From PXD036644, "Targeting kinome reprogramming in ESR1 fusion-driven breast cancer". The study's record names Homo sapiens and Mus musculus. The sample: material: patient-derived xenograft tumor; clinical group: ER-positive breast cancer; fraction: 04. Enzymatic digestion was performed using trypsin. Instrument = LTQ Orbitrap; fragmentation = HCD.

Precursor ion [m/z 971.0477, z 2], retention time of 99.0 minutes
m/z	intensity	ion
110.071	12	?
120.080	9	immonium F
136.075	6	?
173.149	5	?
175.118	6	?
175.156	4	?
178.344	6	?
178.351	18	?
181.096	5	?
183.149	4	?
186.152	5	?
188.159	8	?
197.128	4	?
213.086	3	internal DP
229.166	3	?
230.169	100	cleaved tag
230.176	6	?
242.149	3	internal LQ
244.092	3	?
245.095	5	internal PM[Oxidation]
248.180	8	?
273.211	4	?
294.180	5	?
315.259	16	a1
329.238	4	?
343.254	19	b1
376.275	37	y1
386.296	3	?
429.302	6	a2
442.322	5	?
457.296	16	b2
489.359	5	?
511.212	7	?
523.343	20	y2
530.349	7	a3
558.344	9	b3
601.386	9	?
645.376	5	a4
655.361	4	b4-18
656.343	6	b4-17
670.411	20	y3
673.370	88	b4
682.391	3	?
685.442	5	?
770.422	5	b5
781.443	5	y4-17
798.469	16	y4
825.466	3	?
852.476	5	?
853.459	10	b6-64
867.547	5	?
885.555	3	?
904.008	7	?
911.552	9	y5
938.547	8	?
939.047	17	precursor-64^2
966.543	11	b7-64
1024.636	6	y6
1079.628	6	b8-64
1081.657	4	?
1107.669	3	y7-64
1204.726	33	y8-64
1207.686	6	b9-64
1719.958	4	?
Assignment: [TMT6plex]-LNTDPM[Oxidation]LLQFFK[TMT6plex]
Conf.: secure, 99%
Modifications: a TMT 6/10/11-plex tag on the N-terminus, oxidation on M6 and a TMT 6/10/11-plex tag on K12
Calculated mass: 1940.0847 Da
Mass error: -2.0 ppm
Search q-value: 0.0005
Measured neutral mass: 1940.081 Da